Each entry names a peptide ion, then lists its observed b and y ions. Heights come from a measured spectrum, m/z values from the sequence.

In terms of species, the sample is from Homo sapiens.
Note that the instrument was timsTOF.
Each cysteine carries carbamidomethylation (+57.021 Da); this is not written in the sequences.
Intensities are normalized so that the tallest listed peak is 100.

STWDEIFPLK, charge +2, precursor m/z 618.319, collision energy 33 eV
{357.250, 91} y3; {504.318, 64} y4; {617.402, 62} y5; {619.236, 44} b5; {732.320, 59} b6
{746.445, 61} y6; {861.472, 100} y7; {1047.551, 22} y8

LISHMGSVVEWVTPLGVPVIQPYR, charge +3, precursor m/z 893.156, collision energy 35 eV
{338.182, 67} y2; {435.235, 75} y3; {436.753, 100} y7^2; {527.273, 39} b10^2; {563.294, 53} y4
{619.866, 84} y11^2; {620.313, 66} b11^2; {669.847, 75} b12^2; {670.390, 75} y12^2; {720.371, 71} b13^2
{768.898, 53} b14^2; {825.429, 47} b8; {853.950, 74} b16^2; {872.499, 39} y7; {903.485, 71} b17^2
{971.567, 21} y8; {1001.545, 50} b19^2; {1028.589, 15} y9; {1053.540, 44} b10; {1238.726, 60} y11
{1239.619, 38} b11; {1339.773, 40} y12; {1439.735, 9} b13

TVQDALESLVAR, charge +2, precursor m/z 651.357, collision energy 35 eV
{246.156, 38} y2; {329.182, 24} b3; {345.224, 12} y3; {444.209, 24} b4; {458.309, 38} y4
{515.246, 35} b5; {545.341, 63} y5; {628.330, 27} b6; {674.383, 99} y6; {757.373, 38} b7
{787.467, 64} y7; {858.504, 100} y8; {957.489, 29} b9; {973.531, 34} y9; {1101.590, 75} y10
{1200.658, 21} y11

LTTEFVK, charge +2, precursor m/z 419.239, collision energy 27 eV
{246.181, 100} y2; {393.250, 95} y3; {522.292, 89} y4; {623.340, 66} y5; {691.366, 46} b6
{724.388, 52} y6

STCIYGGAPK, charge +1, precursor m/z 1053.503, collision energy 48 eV
{315.203, 92} y3; {372.224, 85} y4; {462.202, 74} b4; {592.309, 51} y6; {810.345, 100} b8

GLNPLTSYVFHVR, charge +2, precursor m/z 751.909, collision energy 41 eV
{411.246, 80} y3; {558.315, 43} y4; {657.383, 67} y5; {820.446, 74} y6; {907.478, 40} y7
{1008.526, 100} y8; {1121.610, 75} y9; {1218.663, 42} y10

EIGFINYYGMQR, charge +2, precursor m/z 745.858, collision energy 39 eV
{447.224, 64} b4; {491.239, 27} y4; {654.303, 71} y5; {674.351, 60} b6; {817.366, 38} y6
{931.409, 26} y7; {1044.493, 100} y8; {1191.562, 22} y9; {1248.583, 79} y10

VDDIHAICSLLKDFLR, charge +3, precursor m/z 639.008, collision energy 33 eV
{288.203, 47} y2; {330.130, 55} b3; {339.700, 65} y5^2; {435.271, 43} y3; {550.298, 30} y4
{576.316, 63} y9^2; {580.273, 49} b5; {632.858, 80} y10^2; {651.310, 87} b6; {668.376, 57} y11^2
{678.393, 100} y5; {736.906, 58} y12^2; {740.877, 46} b13^2; {764.394, 50} b7; {791.477, 37} y6
{793.448, 57} y13^2; {908.475, 57} y15^2; {924.424, 65} b8; {991.594, 59} y8; {1011.456, 35} b9
{1151.624, 55} y9; {1264.708, 42} y10

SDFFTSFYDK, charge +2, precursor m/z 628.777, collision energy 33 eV
{262.140, 10} y2; {350.135, 33} b3; {425.203, 43} y3; {572.271, 38} y4; {659.304, 95} y5
{760.351, 80} y6; {907.420, 100} y7; {1054.488, 32} y8; {1169.515, 19} y9

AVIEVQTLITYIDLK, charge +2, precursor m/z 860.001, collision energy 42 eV
{260.197, 19} y2; {284.197, 78} b3; {375.224, 54} y3; {413.239, 78} b4; {488.308, 46} y4
{512.308, 62} b5; {640.366, 45} b6; {651.371, 100} y5; {741.414, 54} b7; {752.419, 77} y6
{854.498, 18} b8; {865.503, 63} y7; {978.587, 94} y8; {1079.635, 32} y9; {1207.693, 26} y10
{1306.762, 7} y11